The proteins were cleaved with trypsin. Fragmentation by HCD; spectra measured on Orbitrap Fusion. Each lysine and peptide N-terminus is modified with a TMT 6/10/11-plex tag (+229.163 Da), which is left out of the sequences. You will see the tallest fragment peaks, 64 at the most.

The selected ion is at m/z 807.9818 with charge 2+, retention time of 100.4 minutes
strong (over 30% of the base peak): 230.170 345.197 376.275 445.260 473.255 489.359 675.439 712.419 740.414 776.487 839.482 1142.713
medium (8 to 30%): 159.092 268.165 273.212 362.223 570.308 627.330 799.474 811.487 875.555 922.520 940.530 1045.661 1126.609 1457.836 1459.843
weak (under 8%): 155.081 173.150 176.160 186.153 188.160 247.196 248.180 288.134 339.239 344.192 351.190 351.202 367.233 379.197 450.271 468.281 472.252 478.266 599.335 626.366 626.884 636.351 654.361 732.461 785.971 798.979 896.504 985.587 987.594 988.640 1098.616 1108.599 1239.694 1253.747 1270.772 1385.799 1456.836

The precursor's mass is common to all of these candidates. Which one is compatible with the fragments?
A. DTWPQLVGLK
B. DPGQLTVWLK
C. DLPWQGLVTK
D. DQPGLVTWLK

Option D. Ion types: b and y; matched: 6 for A, 12 for B, 4 for C and 18 for D.

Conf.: 0.99
Fragment matches: 155.081 -> internal PG; 159.092 -> W immonium; 230.170 -> cleaved tag; 268.165 -> internal PGL; 288.134 -> internal TW; 345.197 -> b1; 367.233 -> internal PGLV; 376.275 -> y1; 445.260 -> a2; 468.281 -> internal PGLVT; 473.255 -> b2; 489.359 -> y2; 570.308 -> b3; 599.335 -> a4; 626.884 -> y9-H2O^2+; 627.330 -> b4; 654.361 -> internal PGLVTW; 675.439 -> y3; 712.419 -> a5; 740.414 -> b5; 776.487 -> y4; 798.979 -> parent-H2O^2+; 799.474 -> parent-NH3^2+; 811.487 -> a6; 839.482 -> b6; 875.555 -> y5; 922.520 -> b7-H2O; 940.530 -> b7; 988.640 -> y6; 1045.661 -> y7; 1098.616 -> a8; 1108.599 -> b8-H2O; 1126.609 -> b8; 1142.713 -> y8; 1239.694 -> b9; 1253.747 -> y9-NH3; 1270.772 -> y9